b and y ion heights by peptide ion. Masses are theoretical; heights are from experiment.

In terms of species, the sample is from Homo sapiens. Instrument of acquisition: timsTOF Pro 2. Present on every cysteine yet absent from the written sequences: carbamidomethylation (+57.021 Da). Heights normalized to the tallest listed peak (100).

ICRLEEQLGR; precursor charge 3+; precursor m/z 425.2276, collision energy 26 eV
m/z 345.224 | height 77.4 | ann y3,
m/z 430.223 | height 50.0 | ann b3,
m/z 473.283 | height 91.7 | ann y4,
m/z 500.780 | height 36.9 | ann y8++,
m/z 580.796 | height 45.2 | ann y9++,
m/z 602.326 | height 32.2 | ann y5,
m/z 672.350 | height 39.3 | ann b5,
m/z 844.452 | height 100.0 | ann y7

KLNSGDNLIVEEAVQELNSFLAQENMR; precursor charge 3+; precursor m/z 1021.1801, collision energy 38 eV
m/z 549.245 | height 88.8 | ann y4,
m/z 615.310 | height 50.0 | ann b6,
m/z 656.841 | height 72.5 | ann b12++,
m/z 677.304 | height 87.5 | ann y5,
m/z 692.359 | height 58.7 | ann b13++,
m/z 748.341 | height 58.7 | ann y6,
m/z 861.425 | height 13.7 | ann y7,
m/z 984.008 | height 32.5 | ann b18++,
m/z 1008.493 | height 13.7 | ann y8,
m/z 1027.524 | height 16.2 | ann b19++,
m/z 1054.589 | height 36.3 | ann b10,
m/z 1157.600 | height 100.0 | ann b21++,
m/z 1209.568 | height 15.0 | ann y10,
m/z 1322.652 | height 13.7 | ann y11,
m/z 1378.691 | height 70.0 | ann b25++,
m/z 1451.695 | height 12.5 | ann y12,
m/z 1482.780 | height 16.2 | ann b14

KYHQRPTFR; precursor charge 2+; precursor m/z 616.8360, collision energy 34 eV
m/z 429.224 | height 63.9 | ann b3,
m/z 520.288 | height 63.9 | ann y4,
m/z 557.283 | height 28.9 | ann b4,
m/z 676.389 | height 79.5 | ann y5,
m/z 713.384 | height 28.9 | ann b5,
m/z 804.448 | height 100.0 | ann y6,
m/z 911.485 | height 38.5 | ann b7,
m/z 941.506 | height 12.0 | ann y7,
m/z 1058.553 | height 79.5 | ann b8,
m/z 1104.570 | height 12.0 | ann y8

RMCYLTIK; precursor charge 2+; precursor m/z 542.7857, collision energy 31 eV
m/z 288.149 | height 98.7 | ann b2,
m/z 361.245 | height 52.0 | ann y3,
m/z 448.180 | height 69.3 | ann b3,
m/z 611.243 | height 17.3 | ann b4,
m/z 724.327 | height 100.0 | ann b5,
m/z 825.375 | height 65.3 | ann b6,
m/z 928.463 | height 33.3 | ann y7,
m/z 938.459 | height 28.0 | ann b7